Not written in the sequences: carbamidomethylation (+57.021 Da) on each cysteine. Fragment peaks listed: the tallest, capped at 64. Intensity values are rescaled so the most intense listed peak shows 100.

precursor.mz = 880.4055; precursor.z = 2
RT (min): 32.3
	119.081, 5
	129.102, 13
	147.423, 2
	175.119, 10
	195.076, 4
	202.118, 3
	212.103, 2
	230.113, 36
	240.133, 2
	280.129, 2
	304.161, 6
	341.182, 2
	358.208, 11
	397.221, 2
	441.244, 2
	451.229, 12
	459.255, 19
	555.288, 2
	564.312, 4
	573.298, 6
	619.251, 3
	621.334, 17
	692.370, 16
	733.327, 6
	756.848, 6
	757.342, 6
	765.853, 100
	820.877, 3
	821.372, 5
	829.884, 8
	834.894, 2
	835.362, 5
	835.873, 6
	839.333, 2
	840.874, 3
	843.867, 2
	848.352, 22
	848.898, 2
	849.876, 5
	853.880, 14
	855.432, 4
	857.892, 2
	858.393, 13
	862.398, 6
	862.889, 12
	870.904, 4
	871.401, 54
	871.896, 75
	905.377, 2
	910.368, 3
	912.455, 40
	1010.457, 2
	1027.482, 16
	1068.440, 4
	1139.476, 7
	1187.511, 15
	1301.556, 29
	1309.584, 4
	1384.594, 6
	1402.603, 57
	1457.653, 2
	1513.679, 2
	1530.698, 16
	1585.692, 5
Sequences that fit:
* TQKTNCDGYAGLFER (almost certain)
Formula: C74H114N22O26S; Precursor error: -1.8 ppm; Neutral mass: 1758.796 Da; Stretches of unproven order: none
Assignments: 175.119 y1, 304.161 y2, 451.229 y3, 564.312 y4, 621.334 y5, 692.370 y6, 855.432 y7, 912.455 y8, 1027.482 y9, 1187.511 y10, 1301.556 y11, 1402.603 y12, 1530.698 y13, 765.853 y13++, 829.884 y14++, 230.113 b2, 358.208 b3, 459.255 b4, 573.298 b5, 733.327 b6, 848.352 b7, 905.377 b8, 1068.440 b9, 1139.476 b10, 1309.584 b12, 1585.692 b14, 1010.457 y9-NH3, 1384.594 y12-H2O, 1513.679 y13-NH3, 756.848 y13-H2O++, 757.342 y13-NH3++, 820.877 y14-H2O++, 821.372 y14-NH3++, 212.103 b2-H2O, 341.182 b3-NH3, 441.244 b4-H2O, 555.288 b5-H2O, 202.118 a2, 871.401 p-H2O++, 871.896 p-NH3++

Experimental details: Sample details: run type: standard. Peptide fragmentation: HCD. The peptides are synthetic standards.